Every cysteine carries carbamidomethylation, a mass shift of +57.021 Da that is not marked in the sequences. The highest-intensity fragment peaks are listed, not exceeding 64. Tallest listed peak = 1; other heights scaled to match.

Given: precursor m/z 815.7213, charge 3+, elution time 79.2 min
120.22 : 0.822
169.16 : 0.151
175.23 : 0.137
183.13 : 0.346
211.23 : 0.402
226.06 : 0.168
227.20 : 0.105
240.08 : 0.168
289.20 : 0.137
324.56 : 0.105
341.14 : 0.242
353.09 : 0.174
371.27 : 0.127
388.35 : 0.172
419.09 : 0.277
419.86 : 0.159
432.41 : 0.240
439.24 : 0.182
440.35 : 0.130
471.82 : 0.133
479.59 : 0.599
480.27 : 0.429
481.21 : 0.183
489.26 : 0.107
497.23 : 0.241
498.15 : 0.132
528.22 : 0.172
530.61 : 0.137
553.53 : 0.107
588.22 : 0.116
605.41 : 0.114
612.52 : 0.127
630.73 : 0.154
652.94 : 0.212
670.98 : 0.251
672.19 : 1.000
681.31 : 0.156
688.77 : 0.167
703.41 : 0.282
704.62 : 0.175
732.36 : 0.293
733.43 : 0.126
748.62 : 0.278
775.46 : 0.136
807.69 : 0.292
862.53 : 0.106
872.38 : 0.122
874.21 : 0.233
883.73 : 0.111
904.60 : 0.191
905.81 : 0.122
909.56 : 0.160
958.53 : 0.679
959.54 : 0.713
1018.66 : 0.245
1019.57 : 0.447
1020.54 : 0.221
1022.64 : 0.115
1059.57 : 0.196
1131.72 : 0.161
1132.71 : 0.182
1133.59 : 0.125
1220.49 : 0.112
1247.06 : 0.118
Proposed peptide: LAPAAEQPQDFAFTPENADWAR
Posterior probability: 0.90
Lower-ranked matches: -
Modified residues: none | Elemental formula: C110H157N29O35 | Calculated mass: 2444.1397 Da | Share of listed intensity explained: 20% | Cleavages seen: 7 of 21 | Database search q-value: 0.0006 | Organism: Methylorubrum extorquens | Measured neutral mass: 2444.142 Da | Residues the ladder does not order: L1-E6, P8-F13, P15-E16, N17-D19, W20-A21
Marked peaks:
120.22 : 0.822 [imm(F)]
169.16 : 0.151 [none]
175.23 : 0.137 [y1]
183.13 : 0.346 [none]
211.23 : 0.402 [none]
226.06 : 0.168 [none]
227.20 : 0.105 [none]
240.08 : 0.168 [none]
289.20 : 0.137 [none]
324.56 : 0.105 [none]
341.14 : 0.242 [none]
353.09 : 0.174 [none]
371.27 : 0.127 [none]
388.35 : 0.172 [none]
419.09 : 0.277 [none]
419.86 : 0.159 [none]
432.41 : 0.240 [y3]
439.24 : 0.182 [none]
440.35 : 0.130 [none]
471.82 : 0.133 [none]
479.59 : 0.599 [none]
480.27 : 0.429 [none]
481.21 : 0.183 [none]
489.26 : 0.107 [none]
497.23 : 0.241 [none]
498.15 : 0.132 [none]
528.22 : 0.172 [none]
530.61 : 0.137 [y9^2]
553.53 : 0.107 [b6]
588.22 : 0.116 [none]
605.41 : 0.114 [none]
612.52 : 0.127 [none]
630.73 : 0.154 [none]
652.94 : 0.212 [none]
670.98 : 0.251 [none]
672.19 : 1.000 [none]
681.31 : 0.156 [b7]
688.77 : 0.167 [none]
703.41 : 0.282 [none]
704.62 : 0.175 [none]
732.36 : 0.293 [y6]
733.43 : 0.126 [y6+i]
748.62 : 0.278 [none]
775.46 : 0.136 [none]
807.69 : 0.292 [none]
862.53 : 0.106 [none]
872.38 : 0.122 [none]
874.21 : 0.233 [none]
883.73 : 0.111 [none]
904.60 : 0.191 [none]
905.81 : 0.122 [none]
909.56 : 0.160 [none]
958.53 : 0.679 [y8]
959.54 : 0.713 [none]
1018.66 : 0.245 [none]
1019.57 : 0.447 [none]
1020.54 : 0.221 [none]
1022.64 : 0.115 [none]
1059.57 : 0.196 [y9]
1131.72 : 0.161 [none]
1132.71 : 0.182 [none]
1133.59 : 0.125 [none]
1220.49 : 0.112 [none]
1247.06 : 0.118 [none]

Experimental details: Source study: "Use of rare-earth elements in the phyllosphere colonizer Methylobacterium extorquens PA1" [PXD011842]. Sample from Methylorubrum extorquens PA1. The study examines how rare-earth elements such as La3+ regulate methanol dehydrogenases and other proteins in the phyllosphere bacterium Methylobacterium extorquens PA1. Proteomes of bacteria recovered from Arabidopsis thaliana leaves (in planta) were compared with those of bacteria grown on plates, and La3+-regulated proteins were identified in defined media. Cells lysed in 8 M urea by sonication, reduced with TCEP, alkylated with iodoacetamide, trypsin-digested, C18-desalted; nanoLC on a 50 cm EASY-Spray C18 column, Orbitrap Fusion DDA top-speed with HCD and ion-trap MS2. Sample details: strain: PA1; material: bacterial cells. Proteolysis: trypsin. The instrument was Orbitrap Fusion, and the fragmentation method was HCD. MS2 resolution: low (0.5 m/z tolerance).